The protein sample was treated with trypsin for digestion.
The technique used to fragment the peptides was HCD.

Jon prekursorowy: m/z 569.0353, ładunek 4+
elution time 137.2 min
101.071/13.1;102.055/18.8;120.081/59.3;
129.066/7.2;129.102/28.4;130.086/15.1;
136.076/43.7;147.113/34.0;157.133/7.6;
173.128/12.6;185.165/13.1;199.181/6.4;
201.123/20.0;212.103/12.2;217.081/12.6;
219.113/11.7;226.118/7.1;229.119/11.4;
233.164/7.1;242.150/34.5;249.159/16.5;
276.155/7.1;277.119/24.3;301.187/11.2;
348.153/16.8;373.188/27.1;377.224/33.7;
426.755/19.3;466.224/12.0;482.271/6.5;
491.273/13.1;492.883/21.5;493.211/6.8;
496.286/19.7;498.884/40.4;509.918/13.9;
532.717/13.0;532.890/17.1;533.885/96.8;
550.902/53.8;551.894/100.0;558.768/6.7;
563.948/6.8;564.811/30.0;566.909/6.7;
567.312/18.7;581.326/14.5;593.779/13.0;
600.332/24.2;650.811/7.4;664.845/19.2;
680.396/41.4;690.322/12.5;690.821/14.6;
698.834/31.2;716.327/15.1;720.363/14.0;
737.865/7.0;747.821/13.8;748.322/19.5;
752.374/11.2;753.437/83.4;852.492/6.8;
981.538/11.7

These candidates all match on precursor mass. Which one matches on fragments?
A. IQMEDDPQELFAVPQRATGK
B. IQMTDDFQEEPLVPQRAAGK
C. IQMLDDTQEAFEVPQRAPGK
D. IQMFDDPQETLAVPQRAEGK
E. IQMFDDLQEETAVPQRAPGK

C fits best. b and y ion matches: 4 for A, 3 for B, 14 for C, 3 for D and 8 for E.

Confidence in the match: almost certain
What each peak is:
  147.113 y1
  301.187 y3
  753.437 y7
  377.224 y7^2+
  852.492 y8
  426.755 y8^2+
  981.538 y9
  491.273 y9^2+
  564.811 y10^2+
  600.332 y11^2+
  664.845 y12^2+
  242.150 b2
  373.188 b3
  716.327 b6
  129.102 y1-18
  130.086 y1-17
  482.271 y9-18^2+
  720.363 y13-17^2+
  226.118 internal-APG
  348.153 internal-EAF
  101.071 immonium Q
  102.055 immonium E
  120.081 immonium F